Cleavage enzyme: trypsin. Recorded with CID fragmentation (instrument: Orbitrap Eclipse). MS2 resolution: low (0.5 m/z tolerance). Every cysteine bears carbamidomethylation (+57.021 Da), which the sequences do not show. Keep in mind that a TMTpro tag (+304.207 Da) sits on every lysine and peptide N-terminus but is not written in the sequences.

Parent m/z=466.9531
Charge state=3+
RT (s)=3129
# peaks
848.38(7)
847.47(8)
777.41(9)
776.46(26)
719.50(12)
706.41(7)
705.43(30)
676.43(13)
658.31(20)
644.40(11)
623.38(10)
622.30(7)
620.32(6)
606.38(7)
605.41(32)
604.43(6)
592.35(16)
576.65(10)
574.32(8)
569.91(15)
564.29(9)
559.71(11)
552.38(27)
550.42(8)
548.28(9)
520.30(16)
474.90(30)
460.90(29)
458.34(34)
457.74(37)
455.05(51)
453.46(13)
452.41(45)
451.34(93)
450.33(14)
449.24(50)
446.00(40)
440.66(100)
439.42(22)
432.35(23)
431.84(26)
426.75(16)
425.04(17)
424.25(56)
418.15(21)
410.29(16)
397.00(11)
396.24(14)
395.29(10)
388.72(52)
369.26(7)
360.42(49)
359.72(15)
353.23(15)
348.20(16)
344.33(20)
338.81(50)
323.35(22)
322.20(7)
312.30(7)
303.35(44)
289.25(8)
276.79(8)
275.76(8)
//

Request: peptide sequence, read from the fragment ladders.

The 3+ precursor at m/z 466.9531 corresponds to a neutral mass of 1397.837 Da.

The y series is read from the C-terminus and starts from water plus a proton (19.018):
y1 451.34: +432.32 = K(+304.21)
y2 552.38: +101.04 = T
y3 623.38: +71.00 = A
Going from the last y ion to the whole peptide (MH+): 775.46 = a gap that this step does not resolve

Stepping through the b ions from the N-terminus, beginning from a proton (1.007):
b ion 592.35: +591.34 = a gap that fits M + R, or T + W, after taking off the terminal +304.21 (order open)
b ion 705.43: +113.08 = L/I
b ion 776.46: +71.03 = A
b ion 847.47: +71.01 = A
The gap from the last b ion to the whole peptide (MH+, less water) is 533.36, which corresponds to a gap that fits K(+304.21) + T (order open)

Reading, N- to C-terminus: <591.34>LAATK (unresolved stretches are given as masses). Each L may be isoleucine.

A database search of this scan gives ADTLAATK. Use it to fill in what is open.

- [TMTpro]-ADT: calculated 591.319, observed 591.34
Calculated mass 1397.838 Da; observed 1397.837 Da.

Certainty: 0.99
Matched peaks:
m/z 276.79: y2++
m/z 312.30: y3++
m/z 348.20: a1 or y4++
m/z 353.23: b4++
m/z 388.72: b5++
m/z 424.25: b6++
m/z 451.34: y1
m/z 455.05: y6++
m/z 474.90: b7++
m/z 552.38: y2
m/z 564.29: a3
m/z 574.32: b3-H2O
m/z 592.35: b3
m/z 623.38: y3
m/z 705.43: b4
m/z 706.41: b4 isotope
m/z 776.46: b5
m/z 777.41: b5 isotope
m/z 847.47: b6